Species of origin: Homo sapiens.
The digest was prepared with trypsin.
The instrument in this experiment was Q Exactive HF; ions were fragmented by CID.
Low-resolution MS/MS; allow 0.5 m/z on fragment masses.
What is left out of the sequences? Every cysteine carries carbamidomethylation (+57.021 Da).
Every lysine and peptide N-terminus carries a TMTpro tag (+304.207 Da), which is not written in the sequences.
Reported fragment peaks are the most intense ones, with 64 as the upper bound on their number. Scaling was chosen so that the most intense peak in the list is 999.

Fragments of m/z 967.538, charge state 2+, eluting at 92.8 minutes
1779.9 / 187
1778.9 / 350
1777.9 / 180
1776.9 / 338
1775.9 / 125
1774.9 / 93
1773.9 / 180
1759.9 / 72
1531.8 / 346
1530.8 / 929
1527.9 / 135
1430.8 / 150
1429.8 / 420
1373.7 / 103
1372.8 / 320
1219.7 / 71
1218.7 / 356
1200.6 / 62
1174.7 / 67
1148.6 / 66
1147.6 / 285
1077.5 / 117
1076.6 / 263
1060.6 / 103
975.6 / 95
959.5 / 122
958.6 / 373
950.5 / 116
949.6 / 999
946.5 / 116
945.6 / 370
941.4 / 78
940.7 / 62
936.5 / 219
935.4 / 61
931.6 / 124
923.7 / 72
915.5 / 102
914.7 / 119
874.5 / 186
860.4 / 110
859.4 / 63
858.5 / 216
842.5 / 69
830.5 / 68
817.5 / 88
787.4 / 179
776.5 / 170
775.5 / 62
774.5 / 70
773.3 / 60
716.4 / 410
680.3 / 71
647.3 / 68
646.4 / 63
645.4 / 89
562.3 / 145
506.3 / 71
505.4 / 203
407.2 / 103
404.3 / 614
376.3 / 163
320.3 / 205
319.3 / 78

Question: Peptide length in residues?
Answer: The peptide has 16 residues.

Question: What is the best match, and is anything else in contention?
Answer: VTGPQATTGTPLVTMR, probability 99%

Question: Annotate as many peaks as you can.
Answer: 407.2 -> y3, 716.4 -> y6, 817.5 -> y7, 874.5 -> y8, 975.6 -> y9, 1076.6 -> y10, 1147.6 -> y11, 1372.8 -> y13, 1429.8 -> y14, 1530.8 -> y15, 404.3 -> b1, 505.4 -> b2, 562.3 -> b3, 787.4 -> b5, 858.5 -> b6, 959.5 -> b7, 1060.6 -> b8, 1218.7 -> b10, 1527.9 -> b13, 1759.9 -> b15, 941.4 -> b7-H2O, 1200.6 -> b10-H2O, 376.3 -> a1, 830.5 -> a6, 931.6 -> a7, 958.6 -> p-H2O 2+, 859.4 -> b6 isotope, 1077.5 -> y10 isotope, 1148.6 -> y11 isotope, 1219.7 -> b10 isotope, 1373.7 -> y13 isotope, 1430.8 -> y14 isotope, 1531.8 -> y15 isotope